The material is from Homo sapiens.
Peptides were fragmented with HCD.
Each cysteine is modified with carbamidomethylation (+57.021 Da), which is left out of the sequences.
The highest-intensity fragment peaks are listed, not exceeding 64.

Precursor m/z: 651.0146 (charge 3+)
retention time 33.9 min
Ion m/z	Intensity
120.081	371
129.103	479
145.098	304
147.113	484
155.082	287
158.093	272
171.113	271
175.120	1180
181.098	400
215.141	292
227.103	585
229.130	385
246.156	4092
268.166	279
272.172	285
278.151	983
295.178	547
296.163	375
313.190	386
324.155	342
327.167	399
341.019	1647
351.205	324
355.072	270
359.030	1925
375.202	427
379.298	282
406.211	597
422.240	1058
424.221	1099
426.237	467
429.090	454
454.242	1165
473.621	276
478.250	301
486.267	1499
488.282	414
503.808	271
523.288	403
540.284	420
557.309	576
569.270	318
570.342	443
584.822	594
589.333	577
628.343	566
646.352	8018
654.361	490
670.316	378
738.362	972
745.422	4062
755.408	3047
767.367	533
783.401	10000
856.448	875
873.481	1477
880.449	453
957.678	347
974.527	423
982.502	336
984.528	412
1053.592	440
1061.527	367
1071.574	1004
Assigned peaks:
175.120,y1+ +R
246.156,y2+ +A
375.202,y3+ +E
488.282,y4+ +L
589.333,y5+ +T
646.352,y6+ +G
745.422,y7+ +V
873.481,y8+ +Q
974.527,y9+ +T
1071.574,y10+ +P
584.822,y11++ +P
215.141,b2+ +LT
486.267,b4+ +DR
557.309,b5+ +A
654.361,b6+ +P
783.401,b7+ +E
880.449,b8+ +P
158.093,y1-NH3+
229.130,y2-NH3+
628.343,y6-H2O+
856.448,y8-NH3+
540.284,b5-NH3+
1061.527,b10-NH3+
755.408,a7+
227.103,PE internal
278.151,PPT-H2O internal
296.163,PPT internal
324.155,PEP internal
327.167,PTQ internal
424.221,PPTQ internal
426.237,PTQV internal
454.242,RAPE internal
523.288,PPTQV internal
Assignment: LTDRAPEPPTQVGTLEAR
ID confidence: 99%
PTMs: none | Formula: C83H139N25O29 | Calculated monoisotopic mass: 1950.0171 Da | Share of listed intensity explained: 75% | From protein: Transmembrane protein C16orf54 (C16orf54, Q6UWD8) | Residues: 103-120 | Protein's organism: Homo sapiens | Order not fixed by the main ion series: L1-T2, D3-R4